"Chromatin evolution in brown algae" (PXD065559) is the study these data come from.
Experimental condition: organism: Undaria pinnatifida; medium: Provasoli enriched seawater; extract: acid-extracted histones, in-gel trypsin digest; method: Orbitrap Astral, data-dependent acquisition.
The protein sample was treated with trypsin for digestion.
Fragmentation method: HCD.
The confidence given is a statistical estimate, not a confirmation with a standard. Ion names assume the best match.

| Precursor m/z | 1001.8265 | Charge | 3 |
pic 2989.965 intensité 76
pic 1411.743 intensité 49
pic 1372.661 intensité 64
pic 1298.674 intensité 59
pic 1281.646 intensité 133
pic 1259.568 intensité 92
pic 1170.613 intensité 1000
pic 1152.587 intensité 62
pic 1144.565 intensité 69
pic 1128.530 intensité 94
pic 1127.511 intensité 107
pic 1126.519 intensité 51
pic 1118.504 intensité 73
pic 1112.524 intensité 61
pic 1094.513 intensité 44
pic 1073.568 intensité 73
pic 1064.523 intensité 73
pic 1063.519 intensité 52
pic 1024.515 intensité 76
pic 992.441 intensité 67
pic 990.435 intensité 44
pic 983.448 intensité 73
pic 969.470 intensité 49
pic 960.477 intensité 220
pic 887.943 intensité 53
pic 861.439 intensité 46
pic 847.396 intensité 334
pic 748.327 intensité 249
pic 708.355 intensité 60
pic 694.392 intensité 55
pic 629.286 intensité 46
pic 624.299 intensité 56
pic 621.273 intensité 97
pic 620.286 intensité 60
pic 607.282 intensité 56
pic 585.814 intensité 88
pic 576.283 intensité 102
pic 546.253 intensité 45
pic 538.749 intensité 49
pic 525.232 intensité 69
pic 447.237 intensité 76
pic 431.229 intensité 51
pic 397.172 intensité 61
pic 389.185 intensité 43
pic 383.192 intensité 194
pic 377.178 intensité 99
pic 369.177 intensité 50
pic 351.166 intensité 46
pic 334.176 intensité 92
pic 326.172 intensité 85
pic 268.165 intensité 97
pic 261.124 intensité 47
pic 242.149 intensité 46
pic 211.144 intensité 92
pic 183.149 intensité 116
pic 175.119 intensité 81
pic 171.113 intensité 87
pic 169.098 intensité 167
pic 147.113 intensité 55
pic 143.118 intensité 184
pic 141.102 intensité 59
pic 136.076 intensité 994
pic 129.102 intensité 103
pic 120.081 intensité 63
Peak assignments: y1 +K = 147.113 | y3 +HY = 447.237 | y4 +E = 576.283 | y6 +GD = 748.327 | y7 +V = 847.396 | y8 +I = 960.477 | y9 +L = 1073.568 | y10 +P = 1170.613 | y10²⁺ = 585.814 | y11 +Q = 1298.674 | y12 +L = 1411.743 | y15²⁺ +S[+27.9949]TM[+15.9949] = 887.943 | y20²⁺ = 1144.565 | b2 +GI = 171.113 | b3 +Y = 334.176 | b4 +P = 431.229 | y1-H2O = 129.102 | y10-H2O = 1152.587 | y11-NH3 = 1281.646 | a2 = 143.118 | internal PA-CO = 141.102 | internal PA = 169.098 | internal PL-CO = 183.149 | internal PL = 211.144 | internal LQ = 242.149 | internal YP = 261.124 | internal PAV = 268.165 | internal DPL = 326.172 | internal PAVD = 383.192 | internal M[+15.9949]LQ = 389.185 | imm Y = 136.076
Peptide call: GIYPAVDPLDSTS[+27.9949]TM[+15.9949]LQPLIVGDEHYK
Certainty: toss-up, 40%
Alternative assignments: GIYPAVDPLDSTST[+27.9949]M[+15.9949]LQPLIVGDEHYK - long shot, 35%; GIYPAVDPLDS[+27.9949]TSTM[+15.9949]LQPLIVGDEHYK - long shot, 5%; GIYPAVDPLDST[+27.9949]STM[+15.9949]LQPLIVGDEHYK - long shot, 5%
The doubt is over which residue is modified.
Measured neutral mass: 3002.458 Da